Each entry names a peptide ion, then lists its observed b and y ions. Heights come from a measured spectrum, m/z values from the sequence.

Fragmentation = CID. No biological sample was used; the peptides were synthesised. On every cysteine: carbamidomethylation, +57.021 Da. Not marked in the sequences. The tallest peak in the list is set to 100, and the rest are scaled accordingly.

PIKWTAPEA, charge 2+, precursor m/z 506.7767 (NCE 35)
(211.144,13) "b2"
(219.098,2) "y2"
(316.150,70) "y3"
(339.239,9) "b3"
(387.187,20) "y4"
(397.732,4) "b7(2+)"
(462.253,100) "b8(2+)"
(488.235,9) "y5"
(525.318,4) "b4"
(626.366,15) "b5"
(674.314,9) "y6"
(697.403,61) "b6"
(794.456,4) "b7"
(802.409,54) "y7"
(915.493,4) "y8"

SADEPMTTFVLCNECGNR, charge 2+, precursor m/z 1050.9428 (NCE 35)
(346.183,4) "y3"
(403.146,2) "b4"
(500.199,1) "b5"
(506.214,13) "y4"
(631.239,5) "b6"
(635.257,10) "y5"
(732.287,9) "b7"
(735.827,2) "y12(2+)"
(749.299,28) "y6"
(833.335,13) "b8"
(849.873,100) "y14(2+)"
(909.330,72) "y7"
(914.395,13) "y15(2+)"
(971.908,7) "y16(2+)"
(980.403,14) "b9"
(1007.427,3) "y17(2+)"
(1022.414,94) "y8"
(1079.471,21) "b10"
(1121.483,47) "y9"
(1192.555,21) "b11"
(1268.551,39) "y10"
(1352.586,12) "b12"
(1369.599,26) "y11"
(1466.629,4) "b13"
(1470.646,20) "y12"
(1595.672,6) "b14"
(1601.687,2) "y13"
(1698.740,11) "y14"
(1755.702,3) "b15"
(1926.767,2) "b17"

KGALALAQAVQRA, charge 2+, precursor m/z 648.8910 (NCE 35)
(257.161,5) "b3"
(313.205,2) "b7(2+)"
(336.693,4) "y6(2+)"
(370.245,29) "b4"
(374.215,2) "y3"
(412.753,5) "b9(2+)"
(428.754,7) "y8(2+)"
(441.282,7) "b5"
(462.287,5) "b10(2+)"
(464.272,4) "y9(2+)"
(473.283,2) "y4"
(526.317,11) "b11(2+)"
(544.320,40) "y5"
(554.366,42) "b6"
(556.333,9) "y11(2+)"
(584.844,7) "y12(2+)"
(604.367,100) "b12(2+)"
(625.403,9) "b7"
(743.416,84) "y7"
(753.462,20) "b8"
(824.499,4) "b9"
(927.537,95) "y9"
(1040.621,25) "y10"
(1111.658,16) "y11"
(1168.680,60) "y12"

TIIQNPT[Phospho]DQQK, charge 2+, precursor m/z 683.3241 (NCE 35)
(215.139,19) "b2"
(275.171,2) "y2"
(328.223,14) "b3"
(398.665,3) "y6(2+)"
(403.230,10) "y3"
(455.687,2) "y7(2+)"
(456.282,15) "b4"
(518.257,9) "y4"
(519.716,16) "y8(2+)"
(570.325,44) "b5"
(576.258,100) "y9(2+)"
(632.800,3) "y10(2+)"
(667.377,5) "b6"
(699.271,13) "y5"
(796.324,76) "y6"
(848.391,1) "b7"
(910.367,69) "y7"
(963.418,7) "b8"
(1038.425,11) "y8"
(1091.477,1) "b9"
(1151.509,18) "y9"
(1219.535,5) "b10"